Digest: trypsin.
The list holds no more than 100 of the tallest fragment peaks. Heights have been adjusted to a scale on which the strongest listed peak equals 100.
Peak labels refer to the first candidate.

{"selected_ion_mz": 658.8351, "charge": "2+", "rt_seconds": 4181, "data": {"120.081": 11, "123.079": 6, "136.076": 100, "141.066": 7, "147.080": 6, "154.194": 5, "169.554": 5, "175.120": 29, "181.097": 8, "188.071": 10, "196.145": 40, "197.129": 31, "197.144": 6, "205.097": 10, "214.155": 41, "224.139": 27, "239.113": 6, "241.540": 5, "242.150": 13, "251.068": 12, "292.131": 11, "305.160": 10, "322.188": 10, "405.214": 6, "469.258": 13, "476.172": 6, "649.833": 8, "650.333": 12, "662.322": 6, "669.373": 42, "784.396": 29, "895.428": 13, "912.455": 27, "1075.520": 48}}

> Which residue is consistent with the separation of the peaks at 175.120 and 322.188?
The two peaks differ by 147.068; this matches phenylalanine (F), residue mass 147.068.

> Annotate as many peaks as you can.
120.08 is immonium F, 136.08 is immonium Y, 175.12 is y1, 214.16 is a2, 224.14 is b2-18, 242.15 is b2, 292.13 is int. YQ, 305.16 is y2-17, 322.19 is y2, 405.21 is b3, 469.26 is y3, 649.83 is p-18^2, 650.33 is p-18^2+i, 669.37 is y5, 784.40 is y6, 895.43 is y7-17, 912.46 is y7, 1075.52 is y8

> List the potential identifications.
{"QLYQDSLFFR": "99%"}